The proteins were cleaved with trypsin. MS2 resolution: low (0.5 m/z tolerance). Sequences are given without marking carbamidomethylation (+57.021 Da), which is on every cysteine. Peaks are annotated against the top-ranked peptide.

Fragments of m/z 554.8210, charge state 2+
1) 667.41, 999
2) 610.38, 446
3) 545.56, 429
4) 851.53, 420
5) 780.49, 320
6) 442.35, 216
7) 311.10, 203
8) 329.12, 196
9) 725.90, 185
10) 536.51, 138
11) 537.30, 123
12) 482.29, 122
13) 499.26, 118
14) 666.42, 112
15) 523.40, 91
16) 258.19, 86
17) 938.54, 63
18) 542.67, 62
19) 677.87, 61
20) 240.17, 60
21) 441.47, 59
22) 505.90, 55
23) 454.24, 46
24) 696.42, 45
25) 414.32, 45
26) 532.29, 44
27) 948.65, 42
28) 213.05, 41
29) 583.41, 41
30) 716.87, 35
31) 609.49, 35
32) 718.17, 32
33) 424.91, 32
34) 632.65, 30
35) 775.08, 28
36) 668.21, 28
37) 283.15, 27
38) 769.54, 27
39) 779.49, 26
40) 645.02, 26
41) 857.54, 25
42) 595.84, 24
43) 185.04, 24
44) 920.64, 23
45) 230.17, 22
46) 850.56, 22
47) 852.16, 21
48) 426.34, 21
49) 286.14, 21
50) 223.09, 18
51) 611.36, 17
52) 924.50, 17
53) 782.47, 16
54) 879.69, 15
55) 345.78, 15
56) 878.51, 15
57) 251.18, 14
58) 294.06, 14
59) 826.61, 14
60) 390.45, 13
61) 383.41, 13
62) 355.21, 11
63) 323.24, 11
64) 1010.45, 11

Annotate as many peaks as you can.
y1 +R(+10) 185.04
y5 667.41
y6 +I 780.49
y7 +A 851.53
b2 +EQ 258.19
b3 +A 329.12
b4 +I 442.35
b8 924.50
b2-H2O 240.17
b3-H2O 311.10
b6-NH3 666.42
b7-NH3 779.49
a2 230.17
a4 414.32
precursor-H2O^2 545.56
y5 M+1 668.21

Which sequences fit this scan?
- EQAIQLIQR(+10) (confidence 0.95)

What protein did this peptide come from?
Erythrocyte membrane binding protein (ebhA_1, A0A380DTW3), residues 3068 to 3076.

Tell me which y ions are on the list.
y1, y5, y6 and y7.

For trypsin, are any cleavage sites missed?
Missed sites: 0.

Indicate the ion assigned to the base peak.
Identity of m/z 667.41: y5 - the last 5 residues (QLIQR), charge 1+.